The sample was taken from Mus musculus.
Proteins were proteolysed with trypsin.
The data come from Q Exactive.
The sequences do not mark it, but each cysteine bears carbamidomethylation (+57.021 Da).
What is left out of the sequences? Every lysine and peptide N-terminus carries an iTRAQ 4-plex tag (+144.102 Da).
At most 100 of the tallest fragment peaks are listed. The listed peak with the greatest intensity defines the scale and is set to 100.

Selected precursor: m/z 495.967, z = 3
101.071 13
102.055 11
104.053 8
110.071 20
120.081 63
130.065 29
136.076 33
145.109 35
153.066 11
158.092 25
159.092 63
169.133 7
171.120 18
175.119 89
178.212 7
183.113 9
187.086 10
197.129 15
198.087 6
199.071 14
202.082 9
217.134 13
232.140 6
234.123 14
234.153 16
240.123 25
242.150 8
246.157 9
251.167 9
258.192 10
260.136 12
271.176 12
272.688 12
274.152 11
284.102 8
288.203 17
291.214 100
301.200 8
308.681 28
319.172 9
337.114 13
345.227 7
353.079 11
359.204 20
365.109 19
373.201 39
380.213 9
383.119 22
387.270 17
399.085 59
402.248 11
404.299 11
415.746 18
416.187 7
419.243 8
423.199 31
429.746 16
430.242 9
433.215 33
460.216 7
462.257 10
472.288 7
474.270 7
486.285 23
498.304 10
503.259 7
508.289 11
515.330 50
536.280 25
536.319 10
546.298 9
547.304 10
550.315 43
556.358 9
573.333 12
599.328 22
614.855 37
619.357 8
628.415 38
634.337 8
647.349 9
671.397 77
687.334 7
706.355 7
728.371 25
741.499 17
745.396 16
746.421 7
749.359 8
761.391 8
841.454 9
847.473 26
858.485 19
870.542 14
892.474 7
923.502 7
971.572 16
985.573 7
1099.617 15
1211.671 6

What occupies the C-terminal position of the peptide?
Arginine [R].

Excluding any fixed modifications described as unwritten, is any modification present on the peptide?
None to report.

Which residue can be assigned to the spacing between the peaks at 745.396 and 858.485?
The separation is 113.089, consistent with leucine or isoleucine (L/I) at residue mass 113.084.

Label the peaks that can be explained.
Q immonium at 101.071 | E immonium at 102.055 | intact tag at 145.109 | y1-NH3 at 158.092 | y1 at 175.119 | b3(2+) at 251.167 | b1 at 258.192 | y2-NH3 at 271.176 | y2 at 288.203 | b4(2+) at 308.681 | b2 at 345.227 | b5(2+) at 373.201 | y3 at 387.270 | b6(2+) at 429.746 | b7(2+) at 486.285 | y4-NH3 at 498.304 | y4 at 515.330 | b8(2+) at 550.315 | b4-NH3 at 599.328 | y10(2+) at 614.855 | y5 at 628.415 | b5-NH3 at 728.371 | y6 at 741.499 | b5 at 745.396 | b6-NH3 at 841.454 | b6 at 858.485 | y7 at 870.542 | b7 at 971.572 | y8 at 985.573 | b8 at 1099.617 | y10-NH3 at 1211.671

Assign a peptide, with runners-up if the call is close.
ISRDELLQVLR [0.99]

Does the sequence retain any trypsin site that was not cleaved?
1 missed, following R3.

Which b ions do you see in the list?
b1, b2, b3, b4, b5, b6, b7 and b8.

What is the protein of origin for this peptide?
Calcineurin B homologous protein 1 (Chp1, P61022), residues 130 to 140.

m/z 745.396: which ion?
m/z 745.396 is identified as b5, representing the first 5 residues (ISRDE), charge 1+.